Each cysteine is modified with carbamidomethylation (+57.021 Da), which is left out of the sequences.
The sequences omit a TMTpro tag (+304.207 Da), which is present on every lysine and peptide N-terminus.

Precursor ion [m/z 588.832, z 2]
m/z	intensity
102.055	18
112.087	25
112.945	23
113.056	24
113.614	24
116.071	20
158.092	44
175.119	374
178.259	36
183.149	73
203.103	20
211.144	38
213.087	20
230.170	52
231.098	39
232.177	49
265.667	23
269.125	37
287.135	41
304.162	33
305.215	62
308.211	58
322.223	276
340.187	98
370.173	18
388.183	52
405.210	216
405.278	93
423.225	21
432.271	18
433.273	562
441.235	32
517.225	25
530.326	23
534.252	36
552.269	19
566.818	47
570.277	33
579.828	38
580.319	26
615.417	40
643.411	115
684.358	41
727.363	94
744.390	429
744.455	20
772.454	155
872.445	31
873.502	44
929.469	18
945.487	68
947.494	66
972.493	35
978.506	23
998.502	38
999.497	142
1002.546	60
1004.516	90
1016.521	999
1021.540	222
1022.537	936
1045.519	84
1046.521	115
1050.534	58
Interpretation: QPIETER
Chance of being right: 99%
Calculated monoisotopic mass: 1175.6471 Da
Share of listed intensity explained: 42%
Bonds covered: 6 of 6
Source protein: Titin (Ttn, A2ASS6)
Position in protein: 17034-17040
Species: Mus musculus
Neutral mass: 1175.649 Da
Stretches of unproven order: none
Annotation: 102.055 -> immonium E | 112.087 -> immonium R-NH3 | 158.092 -> y1-NH3 | 175.119 -> y1 | 287.135 -> y2-NH3 | 304.162 -> y2 | 305.215 -> intact tag | 340.187 -> internal PIE | 388.183 -> y3-NH3 | 405.210 -> y3 | 405.278 -> a1 | 433.273 -> b1 | 441.235 -> internal PIET | 517.225 -> y4-NH3 | 530.326 -> b2 | 534.252 -> y4 | 570.277 -> internal PIETE | 579.828 -> precursor-H2O²⁺ | 580.319 -> precursor-NH3²⁺ | 615.417 -> a3 | 643.411 -> b3 | 727.363 -> y6-NH3 | 744.390 -> y6 | 744.455 -> a4 | 772.454 -> b4 | 873.502 -> b5 | 1002.546 -> b6

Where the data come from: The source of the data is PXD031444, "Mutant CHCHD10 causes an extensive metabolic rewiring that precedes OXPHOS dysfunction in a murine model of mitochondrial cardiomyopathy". The sample is from Mus musculus. Recorded for this sample: material: heart. Proteolytic enzyme: trypsin. The measurements used Orbitrap Fusion Lumos as the mass spectrometer and HCD for fragmentation.